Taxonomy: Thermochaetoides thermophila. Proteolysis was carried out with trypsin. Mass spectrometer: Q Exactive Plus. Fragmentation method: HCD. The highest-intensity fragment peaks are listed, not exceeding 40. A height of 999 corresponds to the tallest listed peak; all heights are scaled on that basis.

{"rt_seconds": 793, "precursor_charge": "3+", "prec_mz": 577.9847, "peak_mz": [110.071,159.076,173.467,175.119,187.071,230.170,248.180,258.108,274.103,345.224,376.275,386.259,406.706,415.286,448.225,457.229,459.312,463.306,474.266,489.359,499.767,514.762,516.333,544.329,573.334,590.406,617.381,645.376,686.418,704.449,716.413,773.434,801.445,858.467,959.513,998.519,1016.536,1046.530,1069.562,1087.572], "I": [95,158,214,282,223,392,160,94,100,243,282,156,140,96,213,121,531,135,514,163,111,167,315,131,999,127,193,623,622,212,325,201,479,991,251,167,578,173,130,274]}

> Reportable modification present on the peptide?
Yes, it is modified: a TMT 6/10/11-plex tag on K2.

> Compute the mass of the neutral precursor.
The calculation (m/z − 1.00728) × 3 returns 1730.932 Da.

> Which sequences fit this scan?
TK(+229.16)GEAGTGDIVEAVR (prob. 0.98)

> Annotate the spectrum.
GT internal 159.076, y1+ 175.119, GE internal 187.071, intact tag 230.170, GEA internal 258.108, TGD internal 274.103, y3+ 345.224, K(+229.16)G internal 415.286, DIVE internal 457.229, b2+ 459.312, y4+ 474.266, y10-H2O++ 499.767, b9-H2O++ 514.762, b3+ 516.333, K(+229.16)GE internal 544.329, y5+ 573.334, a4+ 617.381, b4+ 645.376, y6+ 686.418, b5+ 716.413, b6+ 773.434, y7+ 801.445, y8+ 858.467, y9+ 959.513, y10-H2O+ 998.519, y10+ 1016.536, b9+ 1046.530, y11-H2O+ 1069.562, y11+ 1087.572

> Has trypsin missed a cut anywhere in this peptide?
1, located after K2.

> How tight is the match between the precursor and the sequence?
The calculated value is m/z 577.9861, and the resulting error is -2.5 ppm.

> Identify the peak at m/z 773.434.
Ion: b6+. m/z: 773.434. Corresponds to the first 6 residues (TKGEAG), charge 1+.

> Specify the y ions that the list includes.
y1, y3, y4, y5, y6, y7, y8, y9, y10 and y11.